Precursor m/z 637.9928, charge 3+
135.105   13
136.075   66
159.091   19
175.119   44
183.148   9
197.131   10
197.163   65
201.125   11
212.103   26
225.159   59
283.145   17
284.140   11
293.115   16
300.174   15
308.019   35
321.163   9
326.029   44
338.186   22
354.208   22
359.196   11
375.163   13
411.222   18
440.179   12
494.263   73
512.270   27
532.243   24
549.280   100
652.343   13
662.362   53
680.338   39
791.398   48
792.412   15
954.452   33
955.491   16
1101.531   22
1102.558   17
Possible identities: {"[Delta:H(2)C(2)]-VVEGTWIFYELPNYR": 0.90}
Calculated mass: 1910.9567 Da
Source protein: Gamma-crystallin S (Crygs, O35486)
Ion assignments: 175.119 y1 | 338.186 y2 | 549.280 y4 | 662.362 y5 | 791.398 y6 | 954.452 y7 | 1101.531 y8 | 225.159 b2 | 354.208 b3 | 411.222 b4 | 512.270 b5 | 532.243 y4-NH3 | 494.263 b5-H2O | 680.338 b6-H2O | 197.163 a2 | 212.103 int(PN) | 293.115 int(YE) | 375.163 int(PNY) | 440.179 int(FYE) | 136.075 Imm-Y | 159.091 Imm-W

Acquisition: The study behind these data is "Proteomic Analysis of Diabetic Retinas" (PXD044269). Sample origin: Mus musculus. The study asks how diabetes changes the retinal proteome and O-glycoproteome in mice. Retinas from streptozotocin-induced diabetic and vehicle-treated control mice were taken 12 weeks after injection and analysed by global GeLC-MS/MS proteomics, with a separate O-glycan enriched workflow. The sample: strain: C57BL/6J; material: retina; extract: global proteome (no glycan enrichment). Proteins were subjected to digestion with trypsin. For these measurements the instrument was LTQ Orbitrap Velos and fragmentation was done by HCD.